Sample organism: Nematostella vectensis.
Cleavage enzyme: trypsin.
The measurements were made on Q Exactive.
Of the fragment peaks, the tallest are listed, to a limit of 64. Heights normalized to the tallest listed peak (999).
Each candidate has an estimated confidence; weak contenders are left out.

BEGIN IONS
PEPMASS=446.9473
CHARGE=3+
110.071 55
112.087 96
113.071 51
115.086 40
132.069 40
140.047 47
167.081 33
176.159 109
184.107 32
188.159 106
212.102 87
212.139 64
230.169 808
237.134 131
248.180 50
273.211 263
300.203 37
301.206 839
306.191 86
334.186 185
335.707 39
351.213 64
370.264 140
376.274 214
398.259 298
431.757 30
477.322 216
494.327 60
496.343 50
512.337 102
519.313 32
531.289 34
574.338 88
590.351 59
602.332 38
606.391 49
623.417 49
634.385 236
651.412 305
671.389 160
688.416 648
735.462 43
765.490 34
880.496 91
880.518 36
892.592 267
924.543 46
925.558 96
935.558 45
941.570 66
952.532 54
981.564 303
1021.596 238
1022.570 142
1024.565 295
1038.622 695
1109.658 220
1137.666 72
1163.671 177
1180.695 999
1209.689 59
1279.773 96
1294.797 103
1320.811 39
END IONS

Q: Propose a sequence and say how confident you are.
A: [+229.1629]-APPRPNTK[+229.1629] (prob. 98%)

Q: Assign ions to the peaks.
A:
301.206  b1
230.169  whole tag
1038.622  y7
688.416  y4
651.412  b4
398.259  b2
273.211  a1
1021.596  y7-NH3
634.385  b4-NH3
477.322  y2
376.274  y1
671.389  y4-NH3
370.264  a2
112.087  imm. R-NH3
574.338  y3-NH3
212.102  int. PN
941.570  y6
351.213  int. PPR
623.417  a4
924.543  y6-NH3
335.707  y4-H2O²⁺
184.107  int. PN-CO
431.757  b6²⁺

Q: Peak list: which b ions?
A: b1, b2, b4 and b6.

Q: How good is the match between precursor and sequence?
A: By calculation the m/z is 446.9468, which means an error of +1.2 ppm.